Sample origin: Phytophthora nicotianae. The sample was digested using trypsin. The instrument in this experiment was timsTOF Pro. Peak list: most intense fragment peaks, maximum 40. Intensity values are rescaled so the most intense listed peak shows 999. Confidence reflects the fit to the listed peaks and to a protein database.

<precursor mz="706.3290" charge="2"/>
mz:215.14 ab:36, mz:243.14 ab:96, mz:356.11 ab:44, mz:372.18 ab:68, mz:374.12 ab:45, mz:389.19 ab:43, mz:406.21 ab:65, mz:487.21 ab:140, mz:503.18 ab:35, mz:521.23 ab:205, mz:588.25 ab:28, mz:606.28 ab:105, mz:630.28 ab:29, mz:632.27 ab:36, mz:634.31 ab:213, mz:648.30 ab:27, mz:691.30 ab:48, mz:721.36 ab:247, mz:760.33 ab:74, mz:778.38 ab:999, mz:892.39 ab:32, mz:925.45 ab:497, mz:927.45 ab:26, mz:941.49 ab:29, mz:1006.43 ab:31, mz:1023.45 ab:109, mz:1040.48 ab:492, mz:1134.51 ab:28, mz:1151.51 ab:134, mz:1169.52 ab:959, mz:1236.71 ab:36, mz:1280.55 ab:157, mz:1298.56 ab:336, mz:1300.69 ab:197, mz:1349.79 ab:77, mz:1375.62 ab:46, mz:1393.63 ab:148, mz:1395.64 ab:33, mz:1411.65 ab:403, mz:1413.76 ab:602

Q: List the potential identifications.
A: IEEDFGSLDQMK (high, 99%)

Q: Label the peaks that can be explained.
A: y7 = 778.38, y10 = 1169.52, y8 = 925.45, y9 = 1040.48, precursor = 1411.65, y11 = 1298.56, y6 = 721.36, y4 = 521.23, y11-H2O = 1280.55, b4 = 487.21, y10-H2O = 1151.51, y9-NH3 = 1023.45, b2 = 243.14, b3 = 372.18, y3 = 406.21, b6 = 691.30, int(EED) = 374.12, int(EED-H2O) = 356.11, y3-NH3 = 389.19, a2 = 215.14, b9 = 1006.43, b10 = 1134.51